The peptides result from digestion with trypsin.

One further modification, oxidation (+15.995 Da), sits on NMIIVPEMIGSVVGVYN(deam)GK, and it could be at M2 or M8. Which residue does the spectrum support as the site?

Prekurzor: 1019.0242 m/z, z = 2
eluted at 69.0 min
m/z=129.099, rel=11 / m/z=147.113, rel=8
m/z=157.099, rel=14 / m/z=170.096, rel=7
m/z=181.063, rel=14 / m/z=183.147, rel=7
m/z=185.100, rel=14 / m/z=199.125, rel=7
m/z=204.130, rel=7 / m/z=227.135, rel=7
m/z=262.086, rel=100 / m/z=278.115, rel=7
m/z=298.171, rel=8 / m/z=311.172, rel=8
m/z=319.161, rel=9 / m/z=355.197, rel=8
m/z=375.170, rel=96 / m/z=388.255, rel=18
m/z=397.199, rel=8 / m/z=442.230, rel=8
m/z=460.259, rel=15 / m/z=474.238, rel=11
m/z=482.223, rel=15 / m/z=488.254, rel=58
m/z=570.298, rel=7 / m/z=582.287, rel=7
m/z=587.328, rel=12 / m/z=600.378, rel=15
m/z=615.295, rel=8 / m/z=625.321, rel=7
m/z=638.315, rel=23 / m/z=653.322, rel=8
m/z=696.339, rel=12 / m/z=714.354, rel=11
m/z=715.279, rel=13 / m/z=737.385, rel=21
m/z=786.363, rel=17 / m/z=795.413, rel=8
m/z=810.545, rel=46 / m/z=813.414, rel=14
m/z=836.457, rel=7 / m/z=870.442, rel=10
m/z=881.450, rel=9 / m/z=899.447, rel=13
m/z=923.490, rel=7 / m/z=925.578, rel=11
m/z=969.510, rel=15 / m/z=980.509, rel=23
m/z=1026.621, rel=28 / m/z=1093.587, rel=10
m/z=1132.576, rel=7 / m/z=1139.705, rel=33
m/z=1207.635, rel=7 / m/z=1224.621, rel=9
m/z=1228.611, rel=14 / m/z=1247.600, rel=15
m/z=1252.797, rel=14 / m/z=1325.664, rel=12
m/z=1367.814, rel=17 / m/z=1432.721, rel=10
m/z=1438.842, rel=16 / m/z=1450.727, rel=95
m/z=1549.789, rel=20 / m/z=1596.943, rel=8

It sits on M2: NM(ox)IIVPEMIGSVVGVYN(deam)GK. The assignment to M2 agrees with b2 at 262.086, b3 at 375.170 and y14 at 1450.727, while the assignment to M8 does not.

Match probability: 98%
Assignments: 147.113 (y1) | 262.086 (b2) | 311.172 (b3-CH4SO) | 319.161 (y3) | 375.170 (b3) | 460.259 (a4) | 482.223 (y4) | 488.254 (b4) | 570.298 (b5-NH3) | 587.328 (b5) | 638.315 (y6) | 737.385 (y7) | 795.413 (b7-H2O) | 813.414 (b7) | 836.457 (y8) | 923.490 (y9) | 980.509 (y10) | 1093.587 (y11) | 1224.621 (y12) | 1432.721 (y14-H2O) | 1450.727 (y14) | 1549.789 (y15)